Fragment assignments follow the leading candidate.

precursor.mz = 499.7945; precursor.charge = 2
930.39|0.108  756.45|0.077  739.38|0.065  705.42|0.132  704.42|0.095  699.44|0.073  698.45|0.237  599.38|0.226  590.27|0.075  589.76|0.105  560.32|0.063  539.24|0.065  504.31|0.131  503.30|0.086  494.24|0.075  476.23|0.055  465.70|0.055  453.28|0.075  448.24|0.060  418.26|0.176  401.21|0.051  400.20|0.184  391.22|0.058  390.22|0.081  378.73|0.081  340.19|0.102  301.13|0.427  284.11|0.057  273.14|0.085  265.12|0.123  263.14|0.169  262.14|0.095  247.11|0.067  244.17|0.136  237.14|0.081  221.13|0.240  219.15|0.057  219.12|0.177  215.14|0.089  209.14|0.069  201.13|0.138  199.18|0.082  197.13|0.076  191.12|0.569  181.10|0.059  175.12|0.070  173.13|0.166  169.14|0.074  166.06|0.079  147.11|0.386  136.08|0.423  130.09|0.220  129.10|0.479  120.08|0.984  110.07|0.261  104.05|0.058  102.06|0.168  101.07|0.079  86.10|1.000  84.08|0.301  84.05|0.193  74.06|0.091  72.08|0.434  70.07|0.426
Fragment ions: {"147.11": "y1+ +K", "599.38": "y5+", "698.45": "y6+ +V", "418.26": "y7++ +H", "301.13": "b2+ +YH", "400.20": "b3+ +V", "739.38": "b6+ +PEL", "129.10": "y1-H2O+", "130.09": "y1-NH3+", "273.14": "a2+", "169.14": "internal VP-CO", "197.13": "internal VP", "209.14": "internal HV-CO", "237.14": "internal HV", "340.19": "internal PEL", "453.28": "internal PELI", "70.07": "immonium P", "72.08": "immonium V", "84.05": "immonium E-H2O", "84.08": "immonium K-NH3", "86.10": "immonium L/I", "102.06": "immonium E", "110.07": "immonium H", "136.08": "immonium Y"}
Call: YHVPELIK (0.98)
Modified residues: none
Formula: C48H75N11O12
Theoretical neutral mass: 997.5597 Da
Explained intensity: 55%
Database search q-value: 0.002
Organism: Homo sapiens
Residues whose order the peaks leave open: P4-L6

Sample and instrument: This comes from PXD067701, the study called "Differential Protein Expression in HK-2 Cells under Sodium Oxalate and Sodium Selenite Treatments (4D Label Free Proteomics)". Source species: Homo sapiens. Conditions of this sample: strain: HK-2; material: cells; treatment: sodium oxalate. Proteins were digested with trypsin. The spectra come from Q Exactive, and fragmentation was by HCD.